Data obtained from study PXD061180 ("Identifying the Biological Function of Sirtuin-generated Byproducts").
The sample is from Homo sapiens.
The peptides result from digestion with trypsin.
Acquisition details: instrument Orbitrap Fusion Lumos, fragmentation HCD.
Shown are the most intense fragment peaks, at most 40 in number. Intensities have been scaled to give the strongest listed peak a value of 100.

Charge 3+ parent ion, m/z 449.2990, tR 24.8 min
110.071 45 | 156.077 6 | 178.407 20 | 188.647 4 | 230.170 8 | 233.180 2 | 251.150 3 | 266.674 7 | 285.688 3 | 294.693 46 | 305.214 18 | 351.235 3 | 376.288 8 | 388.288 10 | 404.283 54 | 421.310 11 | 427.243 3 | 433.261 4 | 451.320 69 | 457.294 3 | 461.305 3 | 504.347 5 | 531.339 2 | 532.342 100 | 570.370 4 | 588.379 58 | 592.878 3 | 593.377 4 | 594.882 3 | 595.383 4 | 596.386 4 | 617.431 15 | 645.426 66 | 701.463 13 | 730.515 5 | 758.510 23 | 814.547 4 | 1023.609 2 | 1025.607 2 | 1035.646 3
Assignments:
110.071,imm(H)
251.150,internal IH
294.693,y2++
305.214,cleaved tag
351.235,y3++
376.288,a1
404.283,b1
451.320,y1
504.347,a3
532.342,b3
570.370,y2-H2O
588.379,y2
617.431,a4
645.426,b4
701.463,y3
730.515,a5
758.510,b5
814.547,y4
Ranking:
1. (+304.21)-VAGIIHK(+304.21) (prob. 98%)
Formula: C50[13C]14H110N12[15N]4O14; Error: +1.0 ppm; Cleavages seen: 5 of 6; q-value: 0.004; Source protein: Histone-lysine N-methyltransferase ASH1L (ASH1L, Q9NR48); Measured neutral mass: 1344.875 Da; Specificity: one end was not made by the enzyme; Order taken from the database: A2-G3